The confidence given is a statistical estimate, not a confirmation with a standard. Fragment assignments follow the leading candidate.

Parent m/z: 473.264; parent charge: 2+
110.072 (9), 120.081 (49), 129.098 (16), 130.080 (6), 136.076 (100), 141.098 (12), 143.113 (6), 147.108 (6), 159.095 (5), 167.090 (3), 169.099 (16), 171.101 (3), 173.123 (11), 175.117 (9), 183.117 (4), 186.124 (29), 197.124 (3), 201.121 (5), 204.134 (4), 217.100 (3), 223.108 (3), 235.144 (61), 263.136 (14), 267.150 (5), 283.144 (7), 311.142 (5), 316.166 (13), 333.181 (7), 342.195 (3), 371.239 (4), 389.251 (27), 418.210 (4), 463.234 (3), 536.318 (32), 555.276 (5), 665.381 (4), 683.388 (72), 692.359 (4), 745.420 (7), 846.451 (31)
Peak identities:
120.08  imm(F)
136.08  imm(Y)
186.12  y2-H2O
204.13  y2
235.14  a2
263.14  b2
342.20  y5^2+
371.24  y3-H2O
389.25  y3
536.32  y4
683.39  y5
846.45  y6
Suggested sequence: VYFFK(cam)GK (confidence 0.75); else none of these (confidence 0.25)
Measured neutral mass: 944.513 Da

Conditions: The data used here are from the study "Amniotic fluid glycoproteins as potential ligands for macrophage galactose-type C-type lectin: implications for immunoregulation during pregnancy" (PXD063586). The sample derives from Homo sapiens. Recorded for this sample: material: amniotic fluid. The proteins had been digested by trypsin. The spectra were recorded on Orbitrap Exploris 480.